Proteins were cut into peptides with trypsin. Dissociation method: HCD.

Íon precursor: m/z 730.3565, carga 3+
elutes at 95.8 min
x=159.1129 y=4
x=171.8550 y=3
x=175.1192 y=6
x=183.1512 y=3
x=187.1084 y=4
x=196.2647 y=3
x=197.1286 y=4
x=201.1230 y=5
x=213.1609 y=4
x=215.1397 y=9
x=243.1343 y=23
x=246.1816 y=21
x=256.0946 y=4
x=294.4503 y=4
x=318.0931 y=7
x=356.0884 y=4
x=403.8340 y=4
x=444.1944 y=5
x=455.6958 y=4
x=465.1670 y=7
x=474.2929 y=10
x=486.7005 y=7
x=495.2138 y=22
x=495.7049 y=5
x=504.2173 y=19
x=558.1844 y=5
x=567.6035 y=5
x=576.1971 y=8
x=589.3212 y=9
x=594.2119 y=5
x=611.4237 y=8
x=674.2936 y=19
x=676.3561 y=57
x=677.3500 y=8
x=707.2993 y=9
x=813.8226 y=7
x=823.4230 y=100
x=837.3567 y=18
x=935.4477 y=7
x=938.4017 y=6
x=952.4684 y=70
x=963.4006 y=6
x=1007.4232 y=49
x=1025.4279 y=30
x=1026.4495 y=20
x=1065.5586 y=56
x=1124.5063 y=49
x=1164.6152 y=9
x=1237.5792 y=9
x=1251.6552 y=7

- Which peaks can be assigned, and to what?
  internal-SV-CO at 159.11, internal-SV at 187.11, internal-VL at 213.16, internal-LE-CO at 215.14, internal-LE at 243.13, y2+ at 246.18, internal-SDD at 318.09, y4+ at 474.29, b9-H2O++ at 504.22, y5+ at 589.32, b6+ at 674.29, y6+ at 676.36, y7+ at 823.42, b7+ at 837.36, y8-NH3+ at 935.45, b8+ at 938.40, y8+ at 952.47, b9-H2O+ at 1007.42, b9+ at 1025.43, y9+ at 1065.56, b10+ at 1124.51, y10+ at 1164.62, b11+ at 1237.58, y11+ at 1251.66

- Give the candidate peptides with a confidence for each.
  KMDQGNYTSVLEFSDDIVK (confident)

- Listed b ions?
  b6, b7, b8, b9, b10 and b11.

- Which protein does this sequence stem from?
  Histone-lysine N-methyltransferase 2A (KMT2A, Q03164), residues 1714 to 1732.

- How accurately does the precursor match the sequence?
  By calculation the m/z is 730.3525, which means an error of +5.4 ppm.

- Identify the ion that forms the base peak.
  Ion y7+ is the peak at m/z 823.4230: the last 7 residues (FSDDIVK), charge 1+.